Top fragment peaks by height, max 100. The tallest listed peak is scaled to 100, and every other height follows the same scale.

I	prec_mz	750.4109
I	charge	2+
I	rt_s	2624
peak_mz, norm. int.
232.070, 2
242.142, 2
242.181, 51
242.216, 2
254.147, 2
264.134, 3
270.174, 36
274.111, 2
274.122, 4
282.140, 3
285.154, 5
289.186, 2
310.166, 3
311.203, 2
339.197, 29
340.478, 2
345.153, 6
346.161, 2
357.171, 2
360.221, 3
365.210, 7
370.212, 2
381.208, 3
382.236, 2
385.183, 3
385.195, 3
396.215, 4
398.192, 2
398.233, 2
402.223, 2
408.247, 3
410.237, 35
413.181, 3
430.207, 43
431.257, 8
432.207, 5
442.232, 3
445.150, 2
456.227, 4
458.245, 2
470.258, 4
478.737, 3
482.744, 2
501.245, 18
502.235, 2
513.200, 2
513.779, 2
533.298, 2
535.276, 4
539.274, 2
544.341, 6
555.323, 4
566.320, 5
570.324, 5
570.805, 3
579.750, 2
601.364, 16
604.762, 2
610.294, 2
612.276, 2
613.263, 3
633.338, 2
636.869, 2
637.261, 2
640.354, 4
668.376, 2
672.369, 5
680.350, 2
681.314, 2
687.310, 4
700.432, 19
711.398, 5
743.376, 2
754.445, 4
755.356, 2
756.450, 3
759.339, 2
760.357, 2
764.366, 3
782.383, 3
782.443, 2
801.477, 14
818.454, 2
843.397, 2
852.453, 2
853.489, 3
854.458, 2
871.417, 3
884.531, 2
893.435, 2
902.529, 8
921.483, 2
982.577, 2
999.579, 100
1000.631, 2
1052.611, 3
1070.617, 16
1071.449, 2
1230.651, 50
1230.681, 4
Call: (+57.02)-VIC(+57.02)APTTVGIAAAAK (highly likely)
Chemical formula: C65H114N18O20S; Monoisotopic mass: 1498.8177 Da; Share of listed intensity explained: 47%; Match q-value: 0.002
Peaks accounted for: y3 289.186, y4 360.221, y5 431.257, y6 544.341, y7 601.364, y8 700.432, y9 801.477, y10 902.529, y11 999.579, y12 1070.617, y13 1230.651, y14^2+ 672.369, b3 430.207, b4 501.245, y12-18 1052.611, b7-18 782.383, IC(+57.02) internal 274.122, AAAA internal 285.154

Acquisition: Digestion of the proteins employed trypsin.